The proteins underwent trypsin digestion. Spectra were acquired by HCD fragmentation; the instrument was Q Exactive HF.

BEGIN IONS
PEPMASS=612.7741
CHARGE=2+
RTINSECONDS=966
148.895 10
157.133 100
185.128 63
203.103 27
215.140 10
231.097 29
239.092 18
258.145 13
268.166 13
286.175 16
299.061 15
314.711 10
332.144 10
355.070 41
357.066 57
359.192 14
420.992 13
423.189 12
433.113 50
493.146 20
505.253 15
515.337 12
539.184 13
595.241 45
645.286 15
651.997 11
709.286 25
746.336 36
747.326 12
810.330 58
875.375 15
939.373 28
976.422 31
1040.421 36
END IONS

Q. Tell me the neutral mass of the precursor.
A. Mass (neutral) 1223.534 Da, computed as (m/z − 1.00728) × 2.

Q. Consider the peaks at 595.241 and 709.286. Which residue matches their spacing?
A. The interval measures 114.045 and matches asparagine (N), residue mass 114.043.

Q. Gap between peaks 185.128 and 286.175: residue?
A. The step is 101.047; threonine (T) has residue mass 101.048 and matches it.

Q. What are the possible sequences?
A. ALTETNGDM[Oxidation]EK (firm, 99%)

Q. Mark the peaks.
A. y3 (423.189), y5 (595.241), y6 (709.286), y7 (810.330), y8 (939.373), y9 (1040.421), b2 (185.128), b3 (286.175), y2-H2O (258.145), y3-CH4SO (359.192), y6-CH4SO (645.286), y7-CH4SO (746.336), y8-CH4SO (875.375), y9-CH4SO (976.422), b3-H2O (268.166), a2 (157.133), internal TE-CO (203.103), internal LT (215.140), internal TE (231.097), internal TET (332.144)

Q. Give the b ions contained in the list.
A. b2 and b3.

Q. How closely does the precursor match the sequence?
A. The deviation from the calculated m/z of 612.7743 is -0.3 ppm.

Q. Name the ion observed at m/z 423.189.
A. mz=423.189; ion=y3; description=the last 3 residues (MEK), charge 1+